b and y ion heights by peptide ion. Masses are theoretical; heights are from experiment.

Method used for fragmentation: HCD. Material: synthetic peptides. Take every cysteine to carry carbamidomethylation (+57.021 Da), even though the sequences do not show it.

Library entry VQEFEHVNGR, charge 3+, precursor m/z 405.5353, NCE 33
175.119 : 312 = y1; 228.134 : 97 = b2; 232.140 : 164 = y2; 291.659 : 663 = y5++; 346.183 : 766 = y3
356.180 : 67 = y6++; 357.177 : 15 = b3; 429.714 : 138 = y7++; 445.252 : 999 = y4; 494.236 : 40 = y8++
582.311 : 829 = y5; 711.353 : 391 = y6; 858.422 : 329 = y7; 987.464 : 50 = y8

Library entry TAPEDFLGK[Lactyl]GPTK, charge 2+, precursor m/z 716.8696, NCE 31
147.113 : 266 = y1; 173.092 : 262 = b2; 248.160 : 209 = y2; 270.145 : 38 = b3; 345.213 : 96 = y3
386.732 : 6 = y7++; 402.235 : 384 = y4; 460.266 : 83 = y8++; 514.214 : 24 = b5; 582.301 : 46 = y10++
630.827 : 999 = y11++; 659.372 : 583 = y6; 666.346 : 40 = y12++; 772.456 : 284 = y7; 919.525 : 145 = y8
1031.504 : 8 = b9; 1034.552 : 456 = y9; 1163.594 : 308 = y10; 1260.647 : 179 = y11

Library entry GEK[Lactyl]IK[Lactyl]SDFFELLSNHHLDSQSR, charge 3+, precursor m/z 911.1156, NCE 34
175.119 : 233 = y1; 187.071 : 60 = b2; 262.151 : 45 = y2; 387.187 : 999 = b3; 390.210 : 28 = y3
477.242 : 345 = y4; 500.271 : 105 = b4; 590.776 : 39 = y10++; 592.269 : 191 = y5; 647.318 : 38 = y11++
663.317 : 24 = b10++; 703.860 : 71 = y12++; 705.353 : 228 = y6; 768.382 : 56 = y13++; 841.916 : 101 = y14++
842.411 : 390 = y7; 902.447 : 31 = b7; 915.450 : 157 = y15++; 972.964 : 89 = y16++; 979.470 : 161 = y8
1016.480 : 352 = y17++; 1093.513 : 131 = y9; 1116.538 : 506 = y18++; 1173.080 : 155 = y19++; 1180.545 : 430 = y10
1293.629 : 221 = y11; 1406.714 : 114 = y12; 1535.756 : 67 = y13; 1682.824 : 45 = y14

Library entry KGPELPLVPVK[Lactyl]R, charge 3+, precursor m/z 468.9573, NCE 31
175.119 : 128 = y1; 186.124 : 6 = b2; 263.155 : 11 = b5++; 283.176 : 5 = b3; 286.182 : 510 = y4++
311.682 : 67 = b6++; 335.716 : 24 = y5++; 375.235 : 114 = y2; 412.219 : 18 = b4; 474.303 : 94 = y3
525.303 : 269 = b5; 571.356 : 999 = y4; 622.356 : 41 = b6; 670.425 : 50 = y5; 735.440 : 581 = b7
783.509 : 14 = y6; 834.508 : 179 = b8; 880.561 : 3 = y7

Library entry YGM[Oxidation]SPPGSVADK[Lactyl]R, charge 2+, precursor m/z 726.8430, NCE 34
175.119 : 170 = y1; 221.092 : 81 = b2; 368.127 : 181 = b3; 375.235 : 579 = y2; 451.241 : 225 = y8++
455.159 : 77 = b4; 490.262 : 57 = y3; 499.767 : 894 = y9++; 543.283 : 29 = y10++; 552.212 : 33 = b5
561.299 : 258 = y4; 660.367 : 62 = y5; 747.400 : 63 = y6; 804.421 : 185 = y7; 901.474 : 804 = y8
998.527 : 999 = y9; 1085.559 : 416 = y10; 1289.615 : 28 = y12